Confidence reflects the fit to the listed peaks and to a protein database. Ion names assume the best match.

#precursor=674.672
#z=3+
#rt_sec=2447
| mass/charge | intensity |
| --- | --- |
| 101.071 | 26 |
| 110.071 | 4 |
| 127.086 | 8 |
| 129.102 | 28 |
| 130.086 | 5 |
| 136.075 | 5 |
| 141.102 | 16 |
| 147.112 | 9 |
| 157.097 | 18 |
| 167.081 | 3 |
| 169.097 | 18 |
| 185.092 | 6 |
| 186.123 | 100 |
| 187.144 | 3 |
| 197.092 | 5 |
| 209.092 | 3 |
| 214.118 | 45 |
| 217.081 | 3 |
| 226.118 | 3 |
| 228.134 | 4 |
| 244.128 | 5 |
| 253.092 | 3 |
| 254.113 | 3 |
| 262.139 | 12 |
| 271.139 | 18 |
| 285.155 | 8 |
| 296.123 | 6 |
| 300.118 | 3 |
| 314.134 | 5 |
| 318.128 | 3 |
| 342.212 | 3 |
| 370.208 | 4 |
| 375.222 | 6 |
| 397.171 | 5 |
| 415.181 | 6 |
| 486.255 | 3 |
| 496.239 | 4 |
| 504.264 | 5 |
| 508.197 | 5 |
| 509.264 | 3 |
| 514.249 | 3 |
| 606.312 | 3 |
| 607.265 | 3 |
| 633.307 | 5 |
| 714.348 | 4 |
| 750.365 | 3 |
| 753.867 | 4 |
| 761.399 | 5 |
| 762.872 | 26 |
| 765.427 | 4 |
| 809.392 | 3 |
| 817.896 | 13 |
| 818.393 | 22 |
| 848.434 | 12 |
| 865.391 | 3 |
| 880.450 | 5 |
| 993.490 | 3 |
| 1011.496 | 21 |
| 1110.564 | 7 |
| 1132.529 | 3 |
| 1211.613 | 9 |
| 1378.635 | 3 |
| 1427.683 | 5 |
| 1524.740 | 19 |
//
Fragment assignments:
147.112  y1 +K
262.139  y2 +D
375.222  y3 +L
504.264  y4 +E
633.307  y5 +E
761.399  y6 +K
848.434  y7 +S
1110.564  y9 +VY
1211.613  y10 +T
606.312  y10++
1427.683  y12 +SE
714.348  y12++
1524.740  y13 +P
762.872  y13++
214.118  b2 +NV
271.139  b3 +G
370.208  b4 +V
129.102  y1-H2O
130.086  y1-NH3
244.128  y2-H2O
486.255  y4-H2O
753.867  y13-H2O++
817.896  y14-H2O++
818.393  y14-NH3++
197.092  b2-NH3
254.113  b3-NH3
993.490  b10-H2O
186.123  a2
342.212  a4
1011.496  prec++
157.097  internal VG
167.081  internal PS-H2O
185.092  internal PS
217.081  internal SE
226.118  internal QP
228.134  internal VQ
285.155  internal GVQ
296.123  internal PSE-H2O
300.118  internal SET-H2O
314.134  internal PSE
318.128  internal SET
415.181  internal PSET
514.249  internal PSETV
101.071  imm Q
136.075  imm Y
Assignment: NVGVQPSETVYSKEELDK
Probability: 99%
Bonds covered: 14 of 17; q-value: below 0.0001; Neutral mass: 2020.994 Da

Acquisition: Sample species: Drosophila melanogaster. Proteins were digested with trypsin. Fragmentation: HCD; instrument: Q Exactive.